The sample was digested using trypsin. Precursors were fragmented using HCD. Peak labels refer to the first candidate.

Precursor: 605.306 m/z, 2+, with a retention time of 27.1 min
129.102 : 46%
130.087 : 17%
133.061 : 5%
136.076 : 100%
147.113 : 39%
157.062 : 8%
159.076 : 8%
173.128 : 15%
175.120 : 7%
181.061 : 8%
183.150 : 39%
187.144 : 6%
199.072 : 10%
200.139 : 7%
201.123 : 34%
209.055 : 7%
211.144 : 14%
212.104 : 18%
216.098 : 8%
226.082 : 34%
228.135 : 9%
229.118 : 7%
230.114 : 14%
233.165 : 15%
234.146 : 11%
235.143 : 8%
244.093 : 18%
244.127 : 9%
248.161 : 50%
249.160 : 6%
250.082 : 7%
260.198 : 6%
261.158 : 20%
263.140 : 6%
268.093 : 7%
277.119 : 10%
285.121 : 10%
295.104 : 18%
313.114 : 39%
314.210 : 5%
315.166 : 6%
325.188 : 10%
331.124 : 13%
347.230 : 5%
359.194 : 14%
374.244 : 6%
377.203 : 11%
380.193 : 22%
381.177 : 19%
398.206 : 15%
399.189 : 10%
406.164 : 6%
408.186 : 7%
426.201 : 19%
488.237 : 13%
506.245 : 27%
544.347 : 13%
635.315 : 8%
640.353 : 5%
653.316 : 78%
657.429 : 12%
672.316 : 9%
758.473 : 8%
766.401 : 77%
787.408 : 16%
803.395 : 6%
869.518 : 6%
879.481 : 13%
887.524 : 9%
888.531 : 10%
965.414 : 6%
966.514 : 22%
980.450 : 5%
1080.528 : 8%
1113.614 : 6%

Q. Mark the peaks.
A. y1+ +K = 147.113, y2+ +T = 248.161, y3+ +E = 377.203, y4+ +E = 506.245, y5+ +F = 653.316, y6+ +L = 766.401, y7+ +L = 879.481, y8+ +S = 966.514, b2+ +EN = 244.093, b3+ +S = 331.124, y1-H2O+ = 129.102, y1-NH3+ = 130.087, y3-H2O+ = 359.194, y4-H2O+ = 488.237, b2-H2O+ = 226.082, b3-H2O+ = 313.114, b4-H2O+ = 426.201, a2+ = 216.098, int(SL-CO) = 173.128, int(SL) = 201.123, int(LF-CO) = 233.165, int(LF) = 261.158, int(FE) = 277.119, int(SLL) = 314.210, int(NSL) = 315.166, int(LLF) = 374.244, int(FEE) = 406.164

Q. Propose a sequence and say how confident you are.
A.
#1 ENSLLFEETK (prob. 99%)

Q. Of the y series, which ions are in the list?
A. y1, y2, y3, y4, y5, y6, y7 and y8.

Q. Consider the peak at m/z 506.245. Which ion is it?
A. m/z 506.245 is identified as y4+, representing the last 4 residues (EETK), charge 1+.

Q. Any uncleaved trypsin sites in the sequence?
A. No, none.